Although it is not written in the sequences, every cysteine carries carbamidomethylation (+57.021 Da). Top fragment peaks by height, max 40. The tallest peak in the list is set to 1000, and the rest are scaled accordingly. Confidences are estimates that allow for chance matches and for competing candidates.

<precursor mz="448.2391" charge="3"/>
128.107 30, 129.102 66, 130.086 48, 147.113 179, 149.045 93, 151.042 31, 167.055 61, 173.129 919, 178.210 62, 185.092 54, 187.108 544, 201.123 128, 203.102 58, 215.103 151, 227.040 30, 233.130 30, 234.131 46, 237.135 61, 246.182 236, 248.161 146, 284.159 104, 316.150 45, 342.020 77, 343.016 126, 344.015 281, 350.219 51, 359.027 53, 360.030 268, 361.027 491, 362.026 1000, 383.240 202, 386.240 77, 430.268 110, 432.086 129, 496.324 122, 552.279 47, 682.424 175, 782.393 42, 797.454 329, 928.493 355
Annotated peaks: y1-H2O 129.102; y1-NH3 130.086; y1 147.113; a2 173.129; b2 201.123; y2 246.182; b3 316.150; internal-VIH 350.219; y3 383.240; y4 496.324; y6 682.424; y7 797.454; y8 928.493
Match: SIDVMDSVIHVK (prob. 99%)
Mods: none
Theoretical neutral mass: 1341.6962 Da
Precursor error: -0.6 ppm
Explained intensity: 40%
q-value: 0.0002
From protein: WD repeat-containing protein 79 (LOC113495551, A0A7E5VP87)
Residues: 111-122
Species: Trichoplusia ni
Order not fixed by the main ion series: S1-I2, S7-V8

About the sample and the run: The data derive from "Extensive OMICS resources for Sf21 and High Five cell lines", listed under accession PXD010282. Species listed for the study: Spodoptera frugiperda and Trichoplusia ni. Sample conditions: strain: High Five; material: cells; extract: tryptic peptides, high pH reversed-phase prefractionated; method: MaxQuant Andromeda peak list, HCD FTMS. The proteins underwent trypsin digestion. These are deconvoluted peaks, so an ion of higher charge, the precursor included, can appear at its 1+ m/z.